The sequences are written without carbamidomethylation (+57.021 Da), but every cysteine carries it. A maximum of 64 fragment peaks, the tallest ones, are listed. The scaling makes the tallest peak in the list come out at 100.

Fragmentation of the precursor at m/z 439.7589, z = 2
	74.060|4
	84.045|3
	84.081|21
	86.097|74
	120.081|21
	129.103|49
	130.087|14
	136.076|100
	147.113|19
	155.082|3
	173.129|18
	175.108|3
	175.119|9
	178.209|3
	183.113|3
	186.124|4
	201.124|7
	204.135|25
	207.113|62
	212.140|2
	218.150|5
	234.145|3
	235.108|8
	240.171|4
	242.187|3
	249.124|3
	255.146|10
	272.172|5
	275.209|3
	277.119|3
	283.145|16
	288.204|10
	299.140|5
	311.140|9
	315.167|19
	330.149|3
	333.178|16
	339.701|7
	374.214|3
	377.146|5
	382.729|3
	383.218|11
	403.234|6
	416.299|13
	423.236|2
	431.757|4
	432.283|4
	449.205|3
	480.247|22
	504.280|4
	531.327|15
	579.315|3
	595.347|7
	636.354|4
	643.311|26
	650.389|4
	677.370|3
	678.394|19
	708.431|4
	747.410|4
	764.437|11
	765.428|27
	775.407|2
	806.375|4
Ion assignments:
84.081  imm(K-NH3)
86.097  imm(L/I)
120.081  imm(F)
173.129  a2
183.113  b2-H2O
201.124  b2
288.204  y2
339.701  y5^2
374.214  b6^2
383.218  y6^2
403.234  y3
531.327  y4
678.394  y5
747.410  b6
765.428  y6
Top hit: ISFKN[Deamidated]RI (99%)
Mods: deamidation on N5
Formula: C40H67N11O11
Monoisotopic mass: 877.5022 Da
Mass error: +1.2 ppm
Backbone bonds with an ion: 6 of 6
Residues whose order the peaks leave open: none

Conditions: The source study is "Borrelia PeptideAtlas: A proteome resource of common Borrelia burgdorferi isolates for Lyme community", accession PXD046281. The analysed material came from Borreliella burgdorferi. Conditions of this sample: run type: fraction series; strain: B31-5A4; extract: total proteome, high pH reversed-phase fractionation; fraction: fraction 12.